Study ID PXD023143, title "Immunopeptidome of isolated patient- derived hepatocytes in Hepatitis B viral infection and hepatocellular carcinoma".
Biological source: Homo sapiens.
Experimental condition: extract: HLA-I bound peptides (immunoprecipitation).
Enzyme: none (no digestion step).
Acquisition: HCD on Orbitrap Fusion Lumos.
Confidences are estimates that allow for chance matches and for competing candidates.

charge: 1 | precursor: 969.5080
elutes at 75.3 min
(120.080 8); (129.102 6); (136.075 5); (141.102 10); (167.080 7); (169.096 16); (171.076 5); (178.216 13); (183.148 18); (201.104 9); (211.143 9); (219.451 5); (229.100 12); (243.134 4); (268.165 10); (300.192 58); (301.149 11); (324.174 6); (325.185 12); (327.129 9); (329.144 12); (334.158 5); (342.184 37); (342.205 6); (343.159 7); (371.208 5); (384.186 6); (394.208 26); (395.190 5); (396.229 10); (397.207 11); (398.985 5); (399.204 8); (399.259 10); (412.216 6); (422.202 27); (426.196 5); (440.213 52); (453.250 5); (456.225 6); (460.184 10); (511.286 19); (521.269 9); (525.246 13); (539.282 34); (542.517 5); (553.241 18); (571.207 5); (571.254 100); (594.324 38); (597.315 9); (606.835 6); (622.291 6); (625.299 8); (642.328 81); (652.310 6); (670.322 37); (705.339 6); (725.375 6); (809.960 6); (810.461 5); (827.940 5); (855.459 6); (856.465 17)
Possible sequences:
1) MPIGGDVPAL (very high, 99%)
Mods: none
Formula: C43H72N10O13S
Bonds covered: 6 of 9
Protein: Utrophin (UTRN, P46939)
Precursor neutral mass: 968.501 Da
Residues whose order the peaks leave open: M1-P2, P8-L10
Matched peaks:
  300.192 y3
  399.259 y4
  229.100 b2
  342.184 b3
  399.204 b4
  456.225 b5
  571.254 b6
  670.322 b7
  553.241 b6-H2O
  652.310 b7-H2O
  201.104 a2
  371.208 a4
  642.328 a7
  268.165 internal-PIG
  325.185 internal-PIGG
  329.144 internal-GGDV
  343.159 internal-IGGD
  440.213 internal-PIGGD
  539.282 internal-PIGGDV